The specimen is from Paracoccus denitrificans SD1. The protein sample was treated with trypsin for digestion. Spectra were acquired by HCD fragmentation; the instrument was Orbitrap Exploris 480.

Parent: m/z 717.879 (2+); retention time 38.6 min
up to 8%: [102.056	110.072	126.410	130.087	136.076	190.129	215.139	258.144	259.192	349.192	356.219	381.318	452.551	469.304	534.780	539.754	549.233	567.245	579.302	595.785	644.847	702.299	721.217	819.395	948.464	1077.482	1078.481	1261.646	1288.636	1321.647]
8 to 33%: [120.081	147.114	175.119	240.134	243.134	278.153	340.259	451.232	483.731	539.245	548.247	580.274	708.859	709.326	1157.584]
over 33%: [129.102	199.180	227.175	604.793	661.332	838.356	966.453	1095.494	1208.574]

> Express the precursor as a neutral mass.
Mass (neutral) 1433.743 Da, computed as (m/z − 1.00728) × 2.

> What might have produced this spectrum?
ILIEKEEEFER [confident]

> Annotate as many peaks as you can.
102.056: Imm-E
120.081: Imm-F
175.119: y1
199.180: a2
215.139: int. IE-CO
227.175: b2
240.134: int. EK-H2O
243.134: int. IE
258.144: int. EK
340.259: b3
356.219: int. LIE
451.232: y3
469.304: b4
483.731: y7²⁺
539.245: y8-H2O²⁺
548.247: y8²⁺
580.274: y4
595.785: y9-H2O²⁺
604.793: y9²⁺
661.332: y10²⁺
838.356: y6
966.453: y7
1077.482: y8-H2O
1078.481: y8-NH3
1095.494: y8
1208.574: y9

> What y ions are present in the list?
y1, y3, y4, y6, y7, y8, y9 and y10.

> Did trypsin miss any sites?
1, on the C-terminal side of K5.

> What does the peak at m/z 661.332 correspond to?
The ion at m/z 661.332 is y10²⁺, corresponding to the last 10 residues (LIEKEEEFER), charge 2+.

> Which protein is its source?
ATP-dependent zinc metalloprotease FtsH (ftsH, A1AZV8), residues 562 to 572.